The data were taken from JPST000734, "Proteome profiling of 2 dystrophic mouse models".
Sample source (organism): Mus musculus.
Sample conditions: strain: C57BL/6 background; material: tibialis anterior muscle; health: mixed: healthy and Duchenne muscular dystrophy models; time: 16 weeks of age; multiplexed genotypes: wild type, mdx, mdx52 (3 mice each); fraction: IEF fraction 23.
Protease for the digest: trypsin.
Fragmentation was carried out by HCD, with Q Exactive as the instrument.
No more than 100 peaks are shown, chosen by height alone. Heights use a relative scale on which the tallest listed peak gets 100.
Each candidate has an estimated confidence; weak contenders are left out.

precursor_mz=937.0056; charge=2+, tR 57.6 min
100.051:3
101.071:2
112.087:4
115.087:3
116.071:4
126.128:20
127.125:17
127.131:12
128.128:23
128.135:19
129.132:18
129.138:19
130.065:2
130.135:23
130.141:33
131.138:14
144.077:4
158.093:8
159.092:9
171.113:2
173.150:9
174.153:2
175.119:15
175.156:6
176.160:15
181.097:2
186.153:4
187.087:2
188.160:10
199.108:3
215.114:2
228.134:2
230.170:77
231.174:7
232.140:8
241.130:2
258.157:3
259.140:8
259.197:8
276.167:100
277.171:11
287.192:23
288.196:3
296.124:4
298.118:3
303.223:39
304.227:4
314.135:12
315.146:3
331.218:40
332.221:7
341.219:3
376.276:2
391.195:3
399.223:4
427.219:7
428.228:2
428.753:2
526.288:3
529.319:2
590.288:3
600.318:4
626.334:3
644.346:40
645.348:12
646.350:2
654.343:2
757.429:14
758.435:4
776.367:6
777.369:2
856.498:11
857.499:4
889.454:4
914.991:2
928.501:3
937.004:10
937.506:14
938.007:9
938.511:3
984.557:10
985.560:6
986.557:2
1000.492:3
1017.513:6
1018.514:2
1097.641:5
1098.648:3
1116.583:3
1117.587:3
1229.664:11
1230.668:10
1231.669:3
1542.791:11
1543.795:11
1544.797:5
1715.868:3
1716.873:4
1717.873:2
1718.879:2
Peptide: [TMT6plex]-TPTDLVQLWQADTR
Confidence: 0.99
Elemental formula: C80[13C]4H134N21[15N]O26; Intensity explained: 86%; Cleavages seen: 11 of 13; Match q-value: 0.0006; Organism: Mus musculus
Assigned peaks: 175.119 -> y1 +R | 276.167 -> y2 +T | 391.195 -> y3 +D | 590.288 -> y5 +QA | 776.367 -> y6 +W | 889.454 -> y7 +L | 1017.513 -> y8 +Q | 1116.583 -> y9 +V | 1229.664 -> y10 +L | 1542.791 -> y13 +PTD | 331.218 -> b1 +[TMT6plex]-T | 529.319 -> b3 +PT | 644.346 -> b4 +D | 757.429 -> b5 +L | 856.498 -> b6 +V | 984.557 -> b7 +Q | 1097.641 -> b8 +L | 158.093 -> y1-NH3 | 258.157 -> y2-H2O | 259.140 -> y2-NH3 | 1000.492 -> y8-NH3 | 626.334 -> b4-H2O | 303.223 -> a1 | 937.004 -> precursor++ | 171.113 -> internal PT-CO | 181.097 -> internal PT-H2O | 199.108 -> internal PT | 228.134 -> internal VQ | 296.124 -> internal PTD-H2O | 314.135 -> internal PTD | 315.146 -> internal WQ | 341.219 -> internal LVQ | 427.219 -> internal PTDL | 428.228 -> internal QLW | 526.288 -> internal PTDLV | 654.343 -> internal PTDLVQ | 101.071 -> imm(Q) | 112.087 -> imm(R-NH3) | 159.092 -> imm(W) | 230.170 -> whole tag | 126.128 -> reporter ion | 127.125 -> reporter ion | 127.131 -> reporter ion | 128.128 -> reporter ion | 128.135 -> reporter ion | 129.132 -> reporter ion | 129.138 -> reporter ion | 130.135 -> reporter ion | 130.141 -> reporter ion | 131.138 -> reporter ion | 231.174 -> whole tag 13C | 277.171 -> y2 13C | 304.227 -> a1 13C | 332.221 -> b1 13C | 645.348 -> b4 13C | 646.350 -> b4 13C2 | 758.435 -> b5 13C | 777.369 -> y6 13C | 857.499 -> b6 13C | 937.506 -> precursor++ 13C | 938.007 -> precursor++ 13C2 | 938.511 -> precursor++ 13C3 | 985.560 -> b7 13C | 986.557 -> b7 13C2 | 1018.514 -> y8 13C | 1098.648 -> b8 13C | 1117.587 -> y9 13C | 1230.668 -> y10 13C | 1231.669 -> y10 13C2 | 1543.795 -> y13 13C | 1544.797 -> y13 13C2